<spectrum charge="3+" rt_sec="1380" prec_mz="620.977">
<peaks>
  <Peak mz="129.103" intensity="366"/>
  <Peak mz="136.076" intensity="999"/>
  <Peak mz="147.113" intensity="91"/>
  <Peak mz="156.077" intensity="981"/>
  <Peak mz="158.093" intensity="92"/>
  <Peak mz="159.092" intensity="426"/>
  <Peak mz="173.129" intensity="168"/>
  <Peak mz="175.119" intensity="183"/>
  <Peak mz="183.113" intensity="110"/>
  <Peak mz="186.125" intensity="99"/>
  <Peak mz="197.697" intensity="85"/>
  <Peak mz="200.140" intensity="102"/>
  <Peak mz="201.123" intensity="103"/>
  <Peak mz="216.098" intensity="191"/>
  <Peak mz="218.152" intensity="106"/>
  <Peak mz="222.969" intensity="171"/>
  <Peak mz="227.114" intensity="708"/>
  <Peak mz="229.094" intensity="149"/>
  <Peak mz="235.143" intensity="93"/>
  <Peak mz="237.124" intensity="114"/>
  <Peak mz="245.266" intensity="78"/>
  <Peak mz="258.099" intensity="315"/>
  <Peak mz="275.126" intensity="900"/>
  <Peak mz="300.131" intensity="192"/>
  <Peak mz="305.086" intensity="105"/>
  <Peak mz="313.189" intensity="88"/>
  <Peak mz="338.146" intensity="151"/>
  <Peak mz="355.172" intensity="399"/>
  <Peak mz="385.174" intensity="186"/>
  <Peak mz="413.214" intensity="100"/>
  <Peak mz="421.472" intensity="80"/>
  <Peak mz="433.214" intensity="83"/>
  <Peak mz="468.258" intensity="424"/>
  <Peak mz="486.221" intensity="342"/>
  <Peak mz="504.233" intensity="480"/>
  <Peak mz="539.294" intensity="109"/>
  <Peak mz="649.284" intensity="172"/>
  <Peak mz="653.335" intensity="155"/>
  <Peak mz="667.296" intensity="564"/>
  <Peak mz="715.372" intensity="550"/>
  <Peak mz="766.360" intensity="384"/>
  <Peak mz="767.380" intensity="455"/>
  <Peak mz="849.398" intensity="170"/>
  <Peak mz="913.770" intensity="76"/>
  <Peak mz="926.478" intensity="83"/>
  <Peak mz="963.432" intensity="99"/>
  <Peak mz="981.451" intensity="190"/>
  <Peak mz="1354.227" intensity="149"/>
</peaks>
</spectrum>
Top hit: HHQTYVTNLNNALQAH - high, 99%
Modified residues: none | Calculated monoisotopic mass: 1859.9027 Da | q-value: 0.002 | From protein: Superoxide dismutase (SMACR_03915, A0A8S9A464) | Neutral mass: 1859.909 Da
Explained peaks: 136.076 immonium Y; 156.077 y_1; 173.129 internal-VT-CO; 183.113 internal-VT-H2O; 201.123 internal-VT; 216.098 internal-TN; 227.114 y_2; 229.094 internal-NN; 275.126 b_2; 300.131 internal-NNA; 313.189 internal-ALQ; 338.146 y_3-NH3; 355.172 y_3; 385.174 b_3-H2O; 413.214 internal-LNNA; 468.258 y_4; 486.221 b_4-H2O; 504.233 b_4; 539.294 y_5; 649.284 b_5-H2O; 653.335 y_6; 667.296 b_5; 766.360 b_6; 767.380 y_7; 849.398 b_7-H2O; 981.451 b_8

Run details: Species of origin: Sordaria macrospora. Sample conditions: genotype: wild type; medium: SWG medium. The digestion used trypsin. Setup: Q Exactive HF, HCD.